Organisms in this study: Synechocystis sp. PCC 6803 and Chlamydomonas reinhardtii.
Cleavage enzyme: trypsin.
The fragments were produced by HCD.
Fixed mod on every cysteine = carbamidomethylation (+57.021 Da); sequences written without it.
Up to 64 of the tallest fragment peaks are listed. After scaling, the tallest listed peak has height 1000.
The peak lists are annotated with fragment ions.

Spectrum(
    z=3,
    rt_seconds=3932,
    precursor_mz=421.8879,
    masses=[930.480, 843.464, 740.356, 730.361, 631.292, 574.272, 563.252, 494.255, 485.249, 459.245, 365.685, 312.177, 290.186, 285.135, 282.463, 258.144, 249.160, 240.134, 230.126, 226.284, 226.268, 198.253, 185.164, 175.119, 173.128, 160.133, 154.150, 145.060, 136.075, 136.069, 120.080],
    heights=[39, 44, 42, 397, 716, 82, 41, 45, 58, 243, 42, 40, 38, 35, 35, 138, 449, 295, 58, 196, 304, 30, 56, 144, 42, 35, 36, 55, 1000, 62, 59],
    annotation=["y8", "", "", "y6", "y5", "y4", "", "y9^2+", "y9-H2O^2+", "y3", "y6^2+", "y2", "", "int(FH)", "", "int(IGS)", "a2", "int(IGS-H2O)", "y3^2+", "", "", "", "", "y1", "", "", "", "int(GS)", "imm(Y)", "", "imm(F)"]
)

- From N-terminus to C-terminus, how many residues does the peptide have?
  It contains 11 residues.

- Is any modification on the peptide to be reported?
  No.

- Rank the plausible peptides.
  YIGSLVGDFHR (99%)

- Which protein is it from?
  fructose-bisphosphatase (CHLRE_12g510650v5, A8IKQ0, Chlamydomonas reinhardtii), residues 325 to 335.

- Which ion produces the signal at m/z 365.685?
  The identity of the m/z 365.685 peak is y6^2+: the last 6 residues (VGDFHR), charge 2+.